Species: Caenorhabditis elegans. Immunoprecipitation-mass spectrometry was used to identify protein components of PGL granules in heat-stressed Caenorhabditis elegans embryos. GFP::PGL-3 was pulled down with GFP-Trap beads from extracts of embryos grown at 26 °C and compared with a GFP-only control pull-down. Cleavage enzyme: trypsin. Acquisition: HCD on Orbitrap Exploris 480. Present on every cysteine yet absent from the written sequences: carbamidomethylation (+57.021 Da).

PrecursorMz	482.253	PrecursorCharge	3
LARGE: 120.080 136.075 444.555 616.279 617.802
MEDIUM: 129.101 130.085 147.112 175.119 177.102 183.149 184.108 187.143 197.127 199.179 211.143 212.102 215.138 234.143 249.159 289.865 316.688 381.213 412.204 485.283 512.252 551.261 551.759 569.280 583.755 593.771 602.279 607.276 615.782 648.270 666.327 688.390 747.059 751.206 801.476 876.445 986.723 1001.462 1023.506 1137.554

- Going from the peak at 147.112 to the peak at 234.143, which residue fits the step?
  Gap: 87.031 | Match: serine (S) | Residue mass: 87.032

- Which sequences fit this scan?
  LPPNFDELRESK
Reliability: very high
Alternative assignments: none in contention

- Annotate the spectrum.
  120.080  imm. F
129.101  y1-H2O
130.085  y1-NH3
147.112  y1
183.149  a2
184.108  internal-PN-CO
211.143  b2
212.102  internal-PN
234.143  y2
316.688  y5^2+
381.213  y6^2+
412.204  y10^3+
444.555  y11^3+
512.252  y8^2+
569.280  y9^2+
617.802  y10^2+
666.327  y11^2+
876.445  y7
1023.506  y8
1137.554  y9